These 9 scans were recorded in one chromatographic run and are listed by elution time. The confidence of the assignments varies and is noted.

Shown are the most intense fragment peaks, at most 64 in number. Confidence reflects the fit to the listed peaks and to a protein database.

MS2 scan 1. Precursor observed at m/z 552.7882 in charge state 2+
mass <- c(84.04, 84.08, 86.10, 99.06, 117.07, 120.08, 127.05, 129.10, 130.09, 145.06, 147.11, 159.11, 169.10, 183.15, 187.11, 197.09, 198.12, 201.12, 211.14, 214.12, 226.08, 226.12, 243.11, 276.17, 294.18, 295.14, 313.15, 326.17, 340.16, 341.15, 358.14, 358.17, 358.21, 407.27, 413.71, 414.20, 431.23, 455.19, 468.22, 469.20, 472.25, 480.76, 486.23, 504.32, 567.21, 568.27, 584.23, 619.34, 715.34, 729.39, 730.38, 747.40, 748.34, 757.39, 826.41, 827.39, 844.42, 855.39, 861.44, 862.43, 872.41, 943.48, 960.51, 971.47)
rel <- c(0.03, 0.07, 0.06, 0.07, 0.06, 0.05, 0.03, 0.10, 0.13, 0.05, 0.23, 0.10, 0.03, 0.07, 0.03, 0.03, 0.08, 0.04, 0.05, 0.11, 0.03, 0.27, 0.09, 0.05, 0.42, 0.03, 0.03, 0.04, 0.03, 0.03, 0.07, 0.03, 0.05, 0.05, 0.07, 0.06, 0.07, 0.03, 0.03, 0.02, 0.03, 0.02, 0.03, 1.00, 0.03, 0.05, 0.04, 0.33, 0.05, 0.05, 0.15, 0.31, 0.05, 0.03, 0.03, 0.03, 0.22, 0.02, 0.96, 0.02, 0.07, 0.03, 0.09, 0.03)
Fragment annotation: nothing assigned
Candidate peptides: no peptide assigned
Observed mass: 1103.562 Da

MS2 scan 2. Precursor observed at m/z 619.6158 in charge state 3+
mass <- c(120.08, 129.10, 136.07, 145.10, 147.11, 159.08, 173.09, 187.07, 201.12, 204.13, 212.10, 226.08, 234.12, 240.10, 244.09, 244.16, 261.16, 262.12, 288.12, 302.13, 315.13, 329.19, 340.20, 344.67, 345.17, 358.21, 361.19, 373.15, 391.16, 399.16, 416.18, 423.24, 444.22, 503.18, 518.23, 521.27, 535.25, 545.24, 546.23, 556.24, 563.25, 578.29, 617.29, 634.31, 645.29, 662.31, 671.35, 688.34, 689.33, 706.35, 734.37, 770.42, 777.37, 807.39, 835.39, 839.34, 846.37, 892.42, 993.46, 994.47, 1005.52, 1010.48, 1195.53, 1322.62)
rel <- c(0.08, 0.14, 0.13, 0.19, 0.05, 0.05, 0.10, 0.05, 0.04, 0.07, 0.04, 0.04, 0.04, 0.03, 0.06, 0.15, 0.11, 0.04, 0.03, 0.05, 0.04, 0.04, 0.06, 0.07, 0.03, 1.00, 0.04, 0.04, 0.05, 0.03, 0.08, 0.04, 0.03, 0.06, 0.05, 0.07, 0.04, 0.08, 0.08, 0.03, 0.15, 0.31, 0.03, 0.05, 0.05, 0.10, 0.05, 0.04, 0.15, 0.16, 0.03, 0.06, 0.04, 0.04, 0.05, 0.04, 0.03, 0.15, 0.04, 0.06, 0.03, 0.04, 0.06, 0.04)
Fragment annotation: nothing assigned
Candidate peptides: no peptide assigned
Observed mass: 1855.826 Da
A peptide near this m/z would explain some peaks: TAENFVNSTGEQGYPGGK, 3+, precursor 619.29. Ions: 147.11 (y1+), 173.09 (b2+), 204.13 (y2+), 261.16 (y3+), 302.13 (b3+), 358.21 (y4+), 416.18 (b4+), 521.27 (y5+), 563.25 (b5+), 578.29 (y6+), 662.31 (b6+), 706.35 (y7+), 835.39 (y8+), 892.42 (y9+), 993.46 (y10+)

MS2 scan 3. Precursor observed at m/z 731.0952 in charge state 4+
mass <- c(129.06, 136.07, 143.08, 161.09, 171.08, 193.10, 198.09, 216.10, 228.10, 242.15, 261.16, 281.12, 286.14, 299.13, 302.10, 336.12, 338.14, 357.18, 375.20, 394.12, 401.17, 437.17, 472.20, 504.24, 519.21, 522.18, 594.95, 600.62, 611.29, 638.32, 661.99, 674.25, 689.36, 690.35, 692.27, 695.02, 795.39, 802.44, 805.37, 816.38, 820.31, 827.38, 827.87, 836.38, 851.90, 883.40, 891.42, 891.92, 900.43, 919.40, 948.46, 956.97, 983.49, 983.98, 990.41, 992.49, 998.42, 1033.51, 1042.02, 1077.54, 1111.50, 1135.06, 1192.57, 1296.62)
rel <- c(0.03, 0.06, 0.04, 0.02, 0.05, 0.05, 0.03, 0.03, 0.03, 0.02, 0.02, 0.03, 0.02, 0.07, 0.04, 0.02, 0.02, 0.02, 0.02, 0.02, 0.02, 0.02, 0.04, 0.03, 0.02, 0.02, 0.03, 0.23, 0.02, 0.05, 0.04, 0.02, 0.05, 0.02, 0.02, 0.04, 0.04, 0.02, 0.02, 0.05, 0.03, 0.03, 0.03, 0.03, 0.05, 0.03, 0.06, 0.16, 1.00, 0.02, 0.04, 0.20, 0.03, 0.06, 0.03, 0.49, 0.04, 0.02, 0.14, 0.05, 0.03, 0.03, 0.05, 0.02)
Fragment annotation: nothing assigned
Candidate peptides: unidentified
Observed mass: 2920.352 Da

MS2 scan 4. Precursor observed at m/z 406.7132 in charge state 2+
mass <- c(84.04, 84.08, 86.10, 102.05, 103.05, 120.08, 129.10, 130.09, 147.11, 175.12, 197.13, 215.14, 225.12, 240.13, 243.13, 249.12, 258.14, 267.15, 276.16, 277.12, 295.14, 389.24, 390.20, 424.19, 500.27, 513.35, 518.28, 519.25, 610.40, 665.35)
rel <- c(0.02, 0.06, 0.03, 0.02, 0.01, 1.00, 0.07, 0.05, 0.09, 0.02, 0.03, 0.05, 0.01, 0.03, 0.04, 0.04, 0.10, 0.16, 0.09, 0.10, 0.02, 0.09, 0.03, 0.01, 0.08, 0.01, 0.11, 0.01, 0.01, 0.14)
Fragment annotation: nothing assigned
Candidate peptides: no reliable match
Observed mass: 811.412 Da

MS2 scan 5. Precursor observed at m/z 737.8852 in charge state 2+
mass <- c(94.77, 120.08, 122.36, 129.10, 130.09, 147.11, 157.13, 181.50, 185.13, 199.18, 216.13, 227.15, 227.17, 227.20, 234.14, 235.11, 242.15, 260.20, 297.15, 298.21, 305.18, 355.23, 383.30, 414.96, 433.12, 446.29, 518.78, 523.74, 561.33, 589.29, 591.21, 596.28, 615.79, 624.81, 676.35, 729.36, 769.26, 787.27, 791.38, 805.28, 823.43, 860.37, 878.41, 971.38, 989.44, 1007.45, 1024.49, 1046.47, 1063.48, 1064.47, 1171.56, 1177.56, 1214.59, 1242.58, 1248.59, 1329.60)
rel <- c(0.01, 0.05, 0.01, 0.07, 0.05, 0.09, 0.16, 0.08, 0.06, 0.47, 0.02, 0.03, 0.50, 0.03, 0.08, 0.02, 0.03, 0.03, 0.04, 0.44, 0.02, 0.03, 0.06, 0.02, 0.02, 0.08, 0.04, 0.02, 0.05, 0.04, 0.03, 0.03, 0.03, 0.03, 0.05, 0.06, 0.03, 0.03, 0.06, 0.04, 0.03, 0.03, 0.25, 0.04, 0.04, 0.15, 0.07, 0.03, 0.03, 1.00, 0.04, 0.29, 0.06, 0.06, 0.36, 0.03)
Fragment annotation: nothing assigned
Candidate peptides: unassigned
Observed mass: 1473.756 Da

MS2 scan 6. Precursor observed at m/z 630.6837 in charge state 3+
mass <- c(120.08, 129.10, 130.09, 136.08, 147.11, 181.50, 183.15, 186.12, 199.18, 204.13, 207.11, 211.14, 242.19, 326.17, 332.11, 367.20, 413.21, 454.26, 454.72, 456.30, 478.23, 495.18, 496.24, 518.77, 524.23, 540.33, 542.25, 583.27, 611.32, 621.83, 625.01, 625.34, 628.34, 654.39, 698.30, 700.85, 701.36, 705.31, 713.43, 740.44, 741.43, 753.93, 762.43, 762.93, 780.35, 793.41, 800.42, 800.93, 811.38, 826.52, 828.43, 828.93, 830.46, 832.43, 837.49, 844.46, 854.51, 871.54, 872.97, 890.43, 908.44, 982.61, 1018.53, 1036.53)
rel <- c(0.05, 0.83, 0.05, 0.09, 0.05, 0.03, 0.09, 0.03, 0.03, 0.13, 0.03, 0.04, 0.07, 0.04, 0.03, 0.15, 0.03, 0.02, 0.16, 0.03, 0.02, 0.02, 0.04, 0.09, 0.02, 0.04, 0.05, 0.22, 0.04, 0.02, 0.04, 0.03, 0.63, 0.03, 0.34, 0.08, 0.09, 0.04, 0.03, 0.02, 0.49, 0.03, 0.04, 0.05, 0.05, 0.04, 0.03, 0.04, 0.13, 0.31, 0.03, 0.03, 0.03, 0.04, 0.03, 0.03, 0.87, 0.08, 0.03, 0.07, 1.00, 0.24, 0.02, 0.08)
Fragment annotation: nothing assigned
Candidate peptides: none found
Observed mass: 1889.029 Da

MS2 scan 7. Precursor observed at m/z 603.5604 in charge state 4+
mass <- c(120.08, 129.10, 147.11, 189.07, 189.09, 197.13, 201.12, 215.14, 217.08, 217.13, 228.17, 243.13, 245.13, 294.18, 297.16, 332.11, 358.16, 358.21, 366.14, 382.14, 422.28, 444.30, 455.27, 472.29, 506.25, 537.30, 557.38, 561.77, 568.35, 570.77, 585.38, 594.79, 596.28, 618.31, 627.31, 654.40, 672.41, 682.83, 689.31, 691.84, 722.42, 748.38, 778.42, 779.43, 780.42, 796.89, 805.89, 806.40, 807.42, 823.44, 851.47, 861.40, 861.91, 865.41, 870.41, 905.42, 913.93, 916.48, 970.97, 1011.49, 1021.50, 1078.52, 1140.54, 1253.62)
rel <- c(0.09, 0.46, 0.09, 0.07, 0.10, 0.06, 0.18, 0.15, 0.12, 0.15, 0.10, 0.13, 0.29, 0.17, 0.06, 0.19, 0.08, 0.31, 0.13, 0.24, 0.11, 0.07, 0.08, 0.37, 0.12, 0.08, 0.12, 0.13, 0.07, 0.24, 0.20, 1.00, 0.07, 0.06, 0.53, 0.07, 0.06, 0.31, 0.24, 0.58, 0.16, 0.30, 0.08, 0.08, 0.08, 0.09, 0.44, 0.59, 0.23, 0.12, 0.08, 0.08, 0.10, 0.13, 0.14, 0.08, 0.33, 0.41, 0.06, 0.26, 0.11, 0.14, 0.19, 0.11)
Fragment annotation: nothing assigned
Candidate peptides: unassigned
Observed mass: 2410.212 Da

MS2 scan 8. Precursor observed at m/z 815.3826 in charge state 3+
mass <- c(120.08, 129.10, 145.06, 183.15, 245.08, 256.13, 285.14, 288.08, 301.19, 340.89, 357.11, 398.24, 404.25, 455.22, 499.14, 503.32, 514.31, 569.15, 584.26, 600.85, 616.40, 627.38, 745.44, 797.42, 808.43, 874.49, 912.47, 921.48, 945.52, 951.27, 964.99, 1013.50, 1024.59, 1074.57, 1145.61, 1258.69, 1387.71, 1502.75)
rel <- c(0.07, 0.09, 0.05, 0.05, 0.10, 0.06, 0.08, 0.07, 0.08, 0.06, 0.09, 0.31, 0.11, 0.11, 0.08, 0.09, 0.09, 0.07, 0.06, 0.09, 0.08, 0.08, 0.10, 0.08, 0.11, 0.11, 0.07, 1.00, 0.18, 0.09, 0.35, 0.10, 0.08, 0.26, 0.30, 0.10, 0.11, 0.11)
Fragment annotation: nothing assigned
Candidate peptides: none found
Observed mass: 2443.126 Da

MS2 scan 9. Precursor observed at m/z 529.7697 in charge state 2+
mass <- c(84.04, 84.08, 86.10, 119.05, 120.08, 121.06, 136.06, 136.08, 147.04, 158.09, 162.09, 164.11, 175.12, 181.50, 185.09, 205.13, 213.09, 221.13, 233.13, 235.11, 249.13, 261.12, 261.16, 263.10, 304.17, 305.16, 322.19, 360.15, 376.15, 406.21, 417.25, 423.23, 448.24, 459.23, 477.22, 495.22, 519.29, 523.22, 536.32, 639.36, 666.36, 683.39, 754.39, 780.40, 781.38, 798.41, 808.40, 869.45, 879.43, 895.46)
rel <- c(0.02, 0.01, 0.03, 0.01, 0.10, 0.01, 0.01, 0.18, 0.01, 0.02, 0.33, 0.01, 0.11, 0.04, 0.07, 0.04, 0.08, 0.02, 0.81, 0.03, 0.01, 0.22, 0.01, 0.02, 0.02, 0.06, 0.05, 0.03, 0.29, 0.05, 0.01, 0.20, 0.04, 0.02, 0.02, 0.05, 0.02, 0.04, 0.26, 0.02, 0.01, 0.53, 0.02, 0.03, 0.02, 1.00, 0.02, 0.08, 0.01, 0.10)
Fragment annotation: nothing assigned
Candidate peptides: unknown
Observed mass: 1057.525 Da

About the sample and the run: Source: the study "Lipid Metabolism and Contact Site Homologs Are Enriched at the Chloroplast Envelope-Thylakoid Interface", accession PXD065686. The sample was sourced from Lathyrus oleraceus. Recorded for this sample: material: chloroplast membrane fraction; extract: sucrose gradient membrane fraction, in-gel tryptic digest. The digest was prepared with trypsin. Which instrument? Orbitrap Eclipse.